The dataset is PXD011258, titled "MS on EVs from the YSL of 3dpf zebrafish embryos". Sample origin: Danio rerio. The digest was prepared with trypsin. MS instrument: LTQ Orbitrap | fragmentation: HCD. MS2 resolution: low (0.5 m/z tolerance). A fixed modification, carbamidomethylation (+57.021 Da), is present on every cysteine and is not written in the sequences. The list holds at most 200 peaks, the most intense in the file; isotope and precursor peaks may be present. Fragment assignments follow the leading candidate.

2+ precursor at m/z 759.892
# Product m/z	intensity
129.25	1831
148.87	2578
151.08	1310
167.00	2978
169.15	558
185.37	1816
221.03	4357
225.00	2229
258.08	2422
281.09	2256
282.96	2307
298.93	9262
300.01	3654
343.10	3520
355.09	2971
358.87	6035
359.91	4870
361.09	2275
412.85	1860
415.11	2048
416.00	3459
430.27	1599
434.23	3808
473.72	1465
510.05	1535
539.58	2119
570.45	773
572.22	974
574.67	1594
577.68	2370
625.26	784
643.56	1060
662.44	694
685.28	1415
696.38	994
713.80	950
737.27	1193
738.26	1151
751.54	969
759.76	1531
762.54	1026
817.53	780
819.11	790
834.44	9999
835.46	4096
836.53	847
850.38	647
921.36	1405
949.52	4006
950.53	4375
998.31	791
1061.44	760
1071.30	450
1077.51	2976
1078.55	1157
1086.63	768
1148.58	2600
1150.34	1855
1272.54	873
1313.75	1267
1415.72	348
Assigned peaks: y(4) (434.23) | y(7) (737.27) | y(8) (834.44) | y(9) (949.52) | y(10) (1077.51) | y(10)++ (539.58) | y(11) (1148.58) | b(3) (258.08) | b(6) (570.45) | b(7) (685.28) | y(8) M+1 (835.46) | y(10) M+1 (1078.55)
Likeliest peptide: LGSIAKDPSSETGTR (99%)
Modified residues: none; Elemental formula: C62H107N19O25; Theoretical neutral mass: 1517.7686 Da; Share of listed intensity explained: 27%; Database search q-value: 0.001; Species: Danio rerio